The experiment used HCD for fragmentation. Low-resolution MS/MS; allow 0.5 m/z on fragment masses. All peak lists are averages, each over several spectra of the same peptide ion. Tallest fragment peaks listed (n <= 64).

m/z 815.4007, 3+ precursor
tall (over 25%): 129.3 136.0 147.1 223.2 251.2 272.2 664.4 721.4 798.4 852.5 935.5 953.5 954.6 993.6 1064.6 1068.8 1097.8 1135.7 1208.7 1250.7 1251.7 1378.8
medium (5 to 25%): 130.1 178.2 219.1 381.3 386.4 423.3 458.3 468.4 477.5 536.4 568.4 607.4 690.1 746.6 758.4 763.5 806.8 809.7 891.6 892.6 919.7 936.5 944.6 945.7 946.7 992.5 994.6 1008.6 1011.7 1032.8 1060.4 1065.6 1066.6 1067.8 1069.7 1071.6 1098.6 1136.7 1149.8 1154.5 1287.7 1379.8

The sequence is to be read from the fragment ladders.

In neutral form, the 3+ precursor at m/z 815.4007 has a mass of 2443.180 Da.

y-ion ladder, read starting at the C-terminus, from H2O plus a proton (19.018):
y1 147.1: +128.1 = K/Q
y ion 381.3: +234.2 = an unresolved gap
y ion 607.4: +226.1 = maybe E + P, or L/I + L/I; order not shown
y ion 763.5: +156.1 = R
y ion 892.6: +129.1 = E
y ion 993.6: +101.0 = T
y ion 1064.6: +71.0 = A
y ion 1135.7: +71.1 = A
y ion 1250.7: +115.0 = D
y ion 1378.8: +128.1 = K/Q
The gap from the last y ion to the whole peptide (MH+) is 1065.4, which corresponds to an unresolved gap

From a start of one proton (1.007), the b ions read from the N-terminal end:
b2 251.2: +250.2 = maybe C + F, or C + M(+15.99), or H + L/I, or S + Y; order not shown
b4 423.3: +172.1 = maybe A + T, or D + G; order not shown
b5 536.4: +113.1 = L/I
b6 664.4: +128.0 = K/Q
b7 721.4: +57.0 = G
b8 852.5: +131.1 = M
b9 953.5: +101.0 = T
b10 1066.6: +113.1 = L/I

From these steps alone: [gap 250.2][gap 172.1]L(K/Q)GMTL(K/Q)DAATER[gap 226.1][gap 234.2](K/Q). I and L are not distinguished.

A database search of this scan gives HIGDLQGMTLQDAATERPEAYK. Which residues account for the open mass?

Gap 250.2 -> HI (250.143)
Gap 172.1 -> GD (172.048)
Gap 226.1 -> PE (226.095)
Gap 234.2 -> AY (234.100)
Whole peptide: calculated 2443.180 Da, measured 2443.180.

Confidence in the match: high, 99%
Labelled peaks:
y1: 147.1
y3: 381.3
y5: 607.4
y6: 763.5
y7: 892.6
y8: 993.6
y9: 1064.6
y10: 1135.7
y10++: 568.4
y11: 1250.7
y12: 1378.8
y12++: 690.1
y13++: 746.6
y18++: 1011.7
y20++: 1097.8
y21++: 1154.5
b2: 251.2
b4: 423.3
b5: 536.4
b6: 664.4
b7: 721.4
b8: 852.5
b9: 953.5
b9++: 477.5
b10: 1066.6
b17++: 919.7
b19++: 1032.8
b21++: 1149.8
b9-H2O: 935.5
a2: 223.2
prec-H2O+++: 809.7
y8 isotope: 994.6
y9 isotope: 1065.6
y10 isotope: 1136.7
y11 isotope: 1251.7
y12 isotope: 1379.8